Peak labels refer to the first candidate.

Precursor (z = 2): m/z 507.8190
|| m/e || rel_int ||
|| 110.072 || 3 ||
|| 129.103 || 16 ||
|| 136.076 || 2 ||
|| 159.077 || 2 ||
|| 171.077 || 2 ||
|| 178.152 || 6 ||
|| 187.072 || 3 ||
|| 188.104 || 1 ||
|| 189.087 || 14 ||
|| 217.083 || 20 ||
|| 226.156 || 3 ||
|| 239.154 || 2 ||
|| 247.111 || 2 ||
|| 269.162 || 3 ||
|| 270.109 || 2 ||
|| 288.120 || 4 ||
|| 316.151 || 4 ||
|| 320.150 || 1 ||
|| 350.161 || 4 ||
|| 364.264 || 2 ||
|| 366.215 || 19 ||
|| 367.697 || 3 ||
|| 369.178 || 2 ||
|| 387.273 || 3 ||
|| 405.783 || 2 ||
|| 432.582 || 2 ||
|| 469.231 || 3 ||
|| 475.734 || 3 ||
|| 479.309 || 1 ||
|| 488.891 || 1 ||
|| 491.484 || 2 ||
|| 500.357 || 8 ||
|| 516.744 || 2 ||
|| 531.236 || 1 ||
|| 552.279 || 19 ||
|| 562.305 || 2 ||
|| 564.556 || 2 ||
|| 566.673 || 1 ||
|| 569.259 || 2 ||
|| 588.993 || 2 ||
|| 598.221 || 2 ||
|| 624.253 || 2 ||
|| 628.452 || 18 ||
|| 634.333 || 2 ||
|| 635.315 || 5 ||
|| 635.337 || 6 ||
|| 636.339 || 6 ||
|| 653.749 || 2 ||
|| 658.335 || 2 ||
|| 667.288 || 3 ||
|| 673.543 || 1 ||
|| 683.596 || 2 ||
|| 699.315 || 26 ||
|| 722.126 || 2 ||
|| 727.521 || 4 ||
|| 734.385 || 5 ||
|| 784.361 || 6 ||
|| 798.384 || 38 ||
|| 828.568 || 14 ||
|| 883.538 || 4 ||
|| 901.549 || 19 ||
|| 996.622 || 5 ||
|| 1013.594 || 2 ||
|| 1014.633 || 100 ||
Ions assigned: y3 +VRI 387.273; y4 +I 500.357; y5 +K 628.452; y6 +V 727.521; y6++ 364.264; y7 +T 828.568; y8++ +E 479.309; b2 +GE 187.072; b3 +T 288.120; b8 883.538; y7-H2O++ 405.783; b3-H2O 270.109; b4-H2O 369.178; a2 159.077; precursor 1014.633
First choice: GETVKIVRI, probability 99%
Calculated mass: 1013.6233 Da
Explained intensity: 37%
Source protein: Protein PALS1 (PALS1, Q8N3R9)
Neutral mass: 1013.623 Da
Likely also present: SEVM(ox)GEPHL, 2+, precursor 507.73. Ions: b2 217.083; y2 269.162; b3 316.151; y3 366.215; y5 552.279; y6 699.315; y7 798.384

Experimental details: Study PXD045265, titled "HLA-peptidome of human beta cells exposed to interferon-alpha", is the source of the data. The sample derives from Homo sapiens. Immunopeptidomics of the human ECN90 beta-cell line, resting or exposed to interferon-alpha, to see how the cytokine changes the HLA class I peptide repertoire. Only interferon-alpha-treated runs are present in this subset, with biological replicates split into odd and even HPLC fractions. Sample conditions: strain: ECN90 beta-cell line; material: pancreatic beta cells; treatment: interferon-alpha; fraction: even HPLC fractions pool. The peptides went into the measurement without being digested by a protease. The mass spectrometer used for acquisition was Q Exactive HF.